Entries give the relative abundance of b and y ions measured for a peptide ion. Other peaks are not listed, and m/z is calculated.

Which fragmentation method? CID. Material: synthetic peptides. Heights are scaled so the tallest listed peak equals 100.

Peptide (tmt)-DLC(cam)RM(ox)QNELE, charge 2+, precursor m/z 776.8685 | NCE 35
(345.197 33%) (b1); (646.800 83%) (b8++); (703.342 100%) (b9++); (1208.540 17%) (y9)

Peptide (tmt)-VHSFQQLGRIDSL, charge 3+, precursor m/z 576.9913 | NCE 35
(219.134 8%) (y2); (233.652 3%) (b2++); (277.168 6%) (b3++); (329.239 4%) (b1); (330.687 1%) (y6++); (334.161 1%) (y3); (350.703 11%) (b4++); (387.229 2%) (y7++); (414.732 40%) (b5++); (447.245 3%) (y4);
(451.259 2%) (y8++); (466.298 18%) (b2); (478.761 100%) (b6++); (515.288 9%) (y9++); (535.303 53%) (b7++); (553.330 17%) (b3); (563.814 19%) (b8++); (588.822 2%) (y10++); (603.346 21%) (y5); (641.865 18%) (b9++);
(660.367 54%) (y6); (698.407 17%) (b10++); (700.398 21%) (b4); (755.920 10%) (b11++); (773.452 26%) (y7); (799.436 25%) (b12++); (828.457 7%) (b5); (901.510 19%) (y8); (1029.569 6%) (y9)

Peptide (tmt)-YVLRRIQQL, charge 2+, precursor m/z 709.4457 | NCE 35
(260.160 4%) (y2); (381.247 4%) (b4++); (388.219 2%) (y3); (393.234 33%) (b1); (459.298 24%) (b5++); (463.798 10%) (y7++); (492.302 33%) (b2); (501.303 8%) (y4); (513.333 6%) (y8++); (515.840 14%) (b6++);
(579.869 100%) (b7++); (605.386 27%) (b3); (643.898 100%) (b8++); (657.404 47%) (y5); (761.487 22%) (b4); (813.505 8%) (y6); (917.588 8%) (b5); (926.589 10%) (y7); (1025.658 10%) (y8); (1030.672 2%) (b6)

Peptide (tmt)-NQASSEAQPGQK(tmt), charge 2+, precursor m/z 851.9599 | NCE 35
(344.213 5%) (b1); (376.276 14%) (y1); (429.256 3%) (y6++); (472.272 17%) (b2); (504.334 6%) (y2); (543.309 11%) (b3); (561.356 7%) (y3); (580.809 1%) (y9++); (616.328 5%) (y10++); (630.341 6%) (b4);
(658.409 100%) (y4); (680.357 2%) (y11++); (717.373 10%) (b5); (786.467 13%) (y5); (846.415 3%) (b6); (857.504 2%) (y6); (917.453 21%) (b7); (986.547 5%) (y7); (1045.511 69%) (b8); (1073.579 12%) (y8);
(1142.564 6%) (b9); (1160.611 15%) (y9); (1199.585 2%) (b10); (1231.648 7%) (y10); (1327.644 9%) (b11); (1359.707 3%) (y11)

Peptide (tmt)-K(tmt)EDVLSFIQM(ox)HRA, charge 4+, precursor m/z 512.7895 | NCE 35
(246.156 3%) (y2); (265.629 2%) (y4++); (294.218 3%) (b1++); (329.658 2%) (y5++); (358.739 3%) (b2++); (383.215 13%) (y3); (386.200 6%) (y6++); (416.252 21%) (b3++); (444.896 14%) (y11+++); (459.734 7%) (y7++);
(465.787 26%) (b4++); (487.910 3%) (y12+++); (503.250 10%) (y8++); (522.329 15%) (b5++); (530.250 17%) (y4); (559.792 2%) (y9++); (565.845 49%) (b6++); (587.428 3%) (b1); (601.667 9%) (b11+++); (609.327 6%) (y10++);
(639.379 100%) (b7++); (653.701 2%) (b12+++); (658.309 27%) (y5); (666.840 6%) (y11++); (695.921 34%) (b8++); (759.950 6%) (b9++); (771.393 4%) (y6); (833.468 2%) (b10++)

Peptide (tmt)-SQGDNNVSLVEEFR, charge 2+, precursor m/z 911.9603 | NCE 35
(317.202 8%) (b1); (322.187 25%) (y2); (440.232 1%) (y7++); (445.261 11%) (b2); (451.230 14%) (y3); (489.766 5%) (y8++); (502.282 6%) (b3); (546.788 5%) (y9++); (580.273 15%) (y4); (603.809 4%) (y10++);
(617.309 100%) (b4); (661.323 5%) (y11++); (679.341 13%) (y5); (689.833 5%) (y12++); (731.352 18%) (b5); (753.863 5%) (y13++); (792.425 15%) (y6); (845.395 48%) (b6); (879.457 58%) (y7); (944.464 25%) (b7);
(978.525 11%) (y8); (1031.495 19%) (b8); (1092.568 12%) (y9); (1144.580 20%) (b9); (1206.611 83%) (y10); (1243.648 23%) (b10); (1321.638 5%) (y11); (1372.691 19%) (b11); (1378.660 14%) (y12); (1501.733 23%) (b12);
(1506.718 4%) (y13); (1648.802 11%) (b13)

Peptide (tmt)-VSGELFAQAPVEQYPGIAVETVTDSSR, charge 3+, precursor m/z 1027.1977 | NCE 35
(329.239 4%) (b1); (349.183 8%) (y3); (464.210 4%) (y4); (473.292 8%) (b3); (565.258 23%) (y5); (589.307 4%) (y11++); (602.335 8%) (b4); (617.817 4%) (y12++); (664.326 12%) (y6); (666.344 38%) (y13++);
(715.419 12%) (b5); (747.875 12%) (y14++); (765.374 17%) (y7); (811.905 8%) (y15++); (862.487 27%) (b6); (876.426 33%) (y16++); (894.416 31%) (y8); (925.960 8%) (y17++); (933.524 17%) (b7); (974.487 96%) (y18++);
(993.485 33%) (y9); (1010.005 50%) (y19++); (1061.583 35%) (b8); (1064.522 67%) (y10); (1074.034 6%) (y20++); (1109.553 8%) (y21++); (1132.620 100%) (b9); (1177.606 17%) (y11); (1183.087 8%) (y22++); (1229.673 2%) (b10);
(1234.627 10%) (y12); (1239.629 6%) (y23++); (1304.151 10%) (y24++); (1328.741 21%) (b11); (1331.680 100%) (y13); (1332.661 67%) (y25++); (1376.177 2%) (y26++); (1457.784 10%) (b12); (1494.743 15%) (y14); (1585.842 12%) (b13);
(1622.802 4%) (y15); (1748.906 33%) (b14); (1751.845 6%) (y16); (1947.966 4%) (y18)

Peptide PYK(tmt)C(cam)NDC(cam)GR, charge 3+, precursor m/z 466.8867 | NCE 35
(175.119 6%) (y1); (232.140 4%) (y2); (261.123 7%) (b2); (309.694 20%) (b3++); (311.124 5%) (y5++); (389.710 23%) (b4++); (391.139 6%) (y6++); (392.171 37%) (y3); (446.731 22%) (b5++); (504.245 28%) (b6++);
(507.198 18%) (y4); (569.768 100%) (y7++); (584.260 1%) (b7++); (612.771 4%) (b8++); (618.381 19%) (b3); (621.241 14%) (y5); (651.300 49%) (y8++); (778.412 2%) (b4); (781.272 10%) (y6)

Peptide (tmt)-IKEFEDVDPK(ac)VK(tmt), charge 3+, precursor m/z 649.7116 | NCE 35
(323.228 3%) (y3++); (371.755 100%) (y4++); (376.276 33%) (y1); (429.268 30%) (y5++); (438.755 1%) (b5++); (471.349 3%) (b2); (475.344 20%) (y2); (478.803 3%) (y6++); (496.269 6%) (b6++); (536.316 6%) (y7++);
(545.803 22%) (b7++); (600.392 6%) (b3); (603.316 54%) (b8++); (645.450 1%) (y3); (674.372 2%) (y9++); (736.895 15%) (b10++); (738.893 1%) (y10++); (742.502 35%) (y4); (747.460 1%) (b4); (786.430 26%) (b11++);
(857.529 18%) (y5); (876.503 2%) (b5); (956.598 1%) (y6); (991.530 2%) (b6); (1090.598 11%) (b7); (1205.625 24%) (b8)

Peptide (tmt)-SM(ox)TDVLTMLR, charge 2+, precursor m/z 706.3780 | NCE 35
(288.203 1%) (y2); (317.202 5%) (b1); (419.243 3%) (y3); (464.238 2%) (b2); (474.763 1%) (y8++); (520.291 9%) (y4); (548.280 1%) (y9++); (565.285 2%) (b3); (633.375 6%) (y5); (680.312 44%) (b4);
(732.444 100%) (y6); (779.381 13%) (b5); (847.471 13%) (y7); (892.465 8%) (b6); (948.518 8%) (y8); (993.512 7%) (b7); (1095.554 3%) (y9); (1124.553 7%) (b8); (1237.637 13%) (b9)

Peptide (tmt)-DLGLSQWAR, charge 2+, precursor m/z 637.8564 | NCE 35
(246.156 4%) (y2); (345.197 99%) (b1); (380.709 3%) (y6++); (432.235 9%) (y3); (458.281 35%) (b2); (465.761 1%) (y8++); (515.303 43%) (b3); (560.294 10%) (y4); (628.387 100%) (b4); (647.326 22%) (y5);
(715.419 30%) (b5); (760.410 10%) (y6); (817.432 67%) (y7); (843.477 82%) (b6); (930.516 95%) (y8); (1029.557 32%) (b7); (1100.594 62%) (b8)

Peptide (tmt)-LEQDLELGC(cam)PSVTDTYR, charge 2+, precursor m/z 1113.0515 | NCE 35
(338.182 1%) (y2); (343.254 7%) (b1); (439.230 33%) (y3); (472.297 18%) (b2); (554.257 5%) (y4); (600.355 11%) (b3); (655.305 9%) (y5); (715.382 100%) (b4); (754.373 4%) (y6); (755.864 1%) (y13++);
(828.466 22%) (b5); (841.405 3%) (y7); (938.458 52%) (y8); (957.509 65%) (b6); (1070.593 45%) (b7); (1098.488 7%) (y9); (1127.615 16%) (b8); (1155.510 53%) (y10); (1268.594 47%) (y11); (1287.645 42%) (b9);
(1397.637 22%) (y12); (1471.730 4%) (b11); (1510.721 83%) (y13); (1570.798 8%) (b12); (1625.748 12%) (y14); (1671.846 3%) (b13); (1753.806 12%) (y15); (1786.873 30%) (b14); (1882.849 13%) (y16); (1887.921 1%) (b15)